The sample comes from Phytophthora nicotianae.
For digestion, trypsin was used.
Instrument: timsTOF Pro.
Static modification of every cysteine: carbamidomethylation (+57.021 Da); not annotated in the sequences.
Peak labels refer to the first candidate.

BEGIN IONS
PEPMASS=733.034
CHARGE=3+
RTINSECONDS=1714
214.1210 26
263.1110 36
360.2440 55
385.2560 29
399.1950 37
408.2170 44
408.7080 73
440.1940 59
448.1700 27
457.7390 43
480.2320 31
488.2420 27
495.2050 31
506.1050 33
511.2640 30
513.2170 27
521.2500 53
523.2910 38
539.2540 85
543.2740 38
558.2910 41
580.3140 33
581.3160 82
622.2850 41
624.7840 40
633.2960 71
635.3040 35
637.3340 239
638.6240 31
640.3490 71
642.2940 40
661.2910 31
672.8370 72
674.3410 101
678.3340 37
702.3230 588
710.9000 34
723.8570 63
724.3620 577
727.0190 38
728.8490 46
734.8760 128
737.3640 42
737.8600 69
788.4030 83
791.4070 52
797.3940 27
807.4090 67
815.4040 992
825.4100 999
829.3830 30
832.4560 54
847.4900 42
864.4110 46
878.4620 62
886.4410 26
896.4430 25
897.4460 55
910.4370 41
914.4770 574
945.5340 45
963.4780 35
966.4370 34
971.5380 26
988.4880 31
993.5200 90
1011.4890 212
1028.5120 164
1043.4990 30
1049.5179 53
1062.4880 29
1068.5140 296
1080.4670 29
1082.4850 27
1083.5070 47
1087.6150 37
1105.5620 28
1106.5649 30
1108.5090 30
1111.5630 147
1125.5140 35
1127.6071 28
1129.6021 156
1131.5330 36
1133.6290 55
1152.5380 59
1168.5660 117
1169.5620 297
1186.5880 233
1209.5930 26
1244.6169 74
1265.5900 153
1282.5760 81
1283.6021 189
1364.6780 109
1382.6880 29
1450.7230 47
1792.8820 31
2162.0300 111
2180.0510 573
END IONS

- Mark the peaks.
  523.2910 → y(5)+
580.3140 → y(6)+
637.3340 → y(7)+
724.3620 → y(8)+
825.4100 → y(9)+
1011.4890 → y(10)+
1068.5140 → y(11)+
1169.5620 → y(12)+
1283.6021 → y(13)+
642.2940 → y(13)++
1382.6880 → y(14)+
440.1940 → b(4)+
539.2540 → b(5)+
702.3230 → b(6)+
815.4040 → b(7)+
914.4770 → b(8)+
457.7390 → b(8)++
1028.5120 → b(9)+
1186.5880 → b(11)+
737.3640 → b(13)++
807.4090 → y(9)-H2O+
1152.5380 → y(12)-NH3+
1265.5900 → y(13)-H2O+
633.2960 → y(13)-H2O++
1364.6780 → y(14)-H2O+
521.2500 → b(5)-H2O+
797.3940 → b(7)-H2O+
399.1950 → b(7)-H2O++
897.4460 → b(8)-NH3+
1111.5630 → b(10)-H2O+
1168.5660 → b(11)-H2O+
678.3340 → b(12)-NH3++
728.8490 → b(13)-NH3++
829.3830 → b(16)-NH3++
910.4370 → b(17)-H2O++
988.4880 → b(19)-H2O++
511.2640 → a(5)+
727.0190 → p-H2O+++
214.1210 → int(VN)
737.8600 → b(13)++ M+1

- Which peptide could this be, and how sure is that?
  HNTSVYLVNTGWTSGGYGVGK
Match confidence: 99%

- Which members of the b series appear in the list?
  b4, b5, b6, b7, b8, b9, b11 and b13.

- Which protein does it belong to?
  phosphoenolpyruvate carboxykinase (ATP) (L917_10114, W2L1P9), residues 458 to 478; it is shared, with other genes numbering 1.

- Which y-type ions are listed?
  y5, y6, y7, y8, y9, y10, y11, y12, y13 and y14.

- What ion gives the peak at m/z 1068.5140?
  The signal at m/z 1068.5140 is annotated y(11)+: the last 11 residues (GWTSGGYGVGK), charge 1+.